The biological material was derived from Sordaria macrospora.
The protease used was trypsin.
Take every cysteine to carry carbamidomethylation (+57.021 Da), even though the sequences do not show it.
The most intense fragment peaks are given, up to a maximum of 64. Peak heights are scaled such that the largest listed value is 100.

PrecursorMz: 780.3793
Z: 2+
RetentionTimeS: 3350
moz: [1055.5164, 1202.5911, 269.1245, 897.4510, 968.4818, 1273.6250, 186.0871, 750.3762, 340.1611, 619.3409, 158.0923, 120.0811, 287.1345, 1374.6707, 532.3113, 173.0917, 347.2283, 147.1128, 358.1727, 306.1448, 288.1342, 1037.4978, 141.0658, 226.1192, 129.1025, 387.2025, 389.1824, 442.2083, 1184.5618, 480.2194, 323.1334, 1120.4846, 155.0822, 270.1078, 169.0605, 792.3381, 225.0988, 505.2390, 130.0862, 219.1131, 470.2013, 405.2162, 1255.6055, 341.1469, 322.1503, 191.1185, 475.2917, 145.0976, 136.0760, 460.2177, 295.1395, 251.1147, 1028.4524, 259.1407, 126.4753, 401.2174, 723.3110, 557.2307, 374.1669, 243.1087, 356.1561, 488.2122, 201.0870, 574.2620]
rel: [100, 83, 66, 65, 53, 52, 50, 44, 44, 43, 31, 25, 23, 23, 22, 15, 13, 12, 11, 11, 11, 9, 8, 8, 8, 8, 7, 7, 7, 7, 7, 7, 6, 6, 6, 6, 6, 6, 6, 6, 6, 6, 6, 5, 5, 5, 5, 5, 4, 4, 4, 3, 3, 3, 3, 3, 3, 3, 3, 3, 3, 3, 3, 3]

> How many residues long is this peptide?
The peptide has 15 residues.

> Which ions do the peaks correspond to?
120.0811,F immonium
129.1025,y1-H2O
130.0862,y1-NH3
145.0976,int. AT-CO
147.1128,y1
155.0822,int. AT-H2O
158.0923,a2
169.0605,b2-NH3
173.0917,int. AT
186.0871,b2
191.1185,int. AF-CO
219.1131,int. AF
259.1407,a3
269.1245,b3-H2O
270.1078,b3-NH3
287.1345,b3
288.1342,int. AFS-H2O
306.1448,int. AFS
340.1611,b4-H2O
341.1469,b4-NH3
347.2283,y3
358.1727,b4
374.1669,int. SGQT
475.2917,y4
488.2122,b5-NH3
505.2390,b5
532.3113,y5
574.2620,b6-H2O
619.3409,y6
750.3762,y7
897.4510,y8
968.4818,y9
1028.4524,b10
1037.4978,y10-H2O
1055.5164,y10
1184.5618,y11-H2O
1202.5911,y11
1255.6055,y12-H2O
1273.6250,y12
1374.6707,y13

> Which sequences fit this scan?
NATAFSAFMSGQTVK [0.99]

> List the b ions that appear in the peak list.
b2, b3, b4, b5 and b10.

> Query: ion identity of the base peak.
The annotation at m/z 1055.5164 is y10, which stands for the last 10 residues (SAFMSGQTVK), charge 1+.